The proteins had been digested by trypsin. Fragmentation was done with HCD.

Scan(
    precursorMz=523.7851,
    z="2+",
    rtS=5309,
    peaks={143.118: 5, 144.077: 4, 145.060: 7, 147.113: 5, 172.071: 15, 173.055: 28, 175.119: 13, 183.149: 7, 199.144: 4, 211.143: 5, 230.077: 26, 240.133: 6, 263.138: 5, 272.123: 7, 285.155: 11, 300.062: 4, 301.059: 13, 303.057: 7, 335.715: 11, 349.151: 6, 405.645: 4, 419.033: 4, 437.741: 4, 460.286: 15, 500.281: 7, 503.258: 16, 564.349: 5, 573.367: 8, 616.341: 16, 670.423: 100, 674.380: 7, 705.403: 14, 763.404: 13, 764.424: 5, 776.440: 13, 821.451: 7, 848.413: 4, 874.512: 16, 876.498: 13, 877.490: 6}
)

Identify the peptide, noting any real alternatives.
[Carbamyl]-EGFPITAIR
How sure: 90%
Lower-ranked matches: [Carbamyl]-EGFPITALR (prob. 5%)
Mass alone cannot separate the I and L versions.

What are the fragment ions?
y(1) 175.119, y(4) 460.286, y(5) 573.367, y(6) 670.423, y(6)^2+ 335.715, y(8) 874.512, b(1) 173.055, b(2) 230.077, a(1) 145.060, a(3) 349.151, int PI-28 183.149, int PI 211.143

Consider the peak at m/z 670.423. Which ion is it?
m/z 670.423 is labelled y(6), which refers to the last 6 residues (PITAIR), charge 1+.

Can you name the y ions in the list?
y1, y4, y5, y6 and y8.

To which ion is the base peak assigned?
m/z 670.423 is identified as y(6), representing the last 6 residues (PITAIR), charge 1+.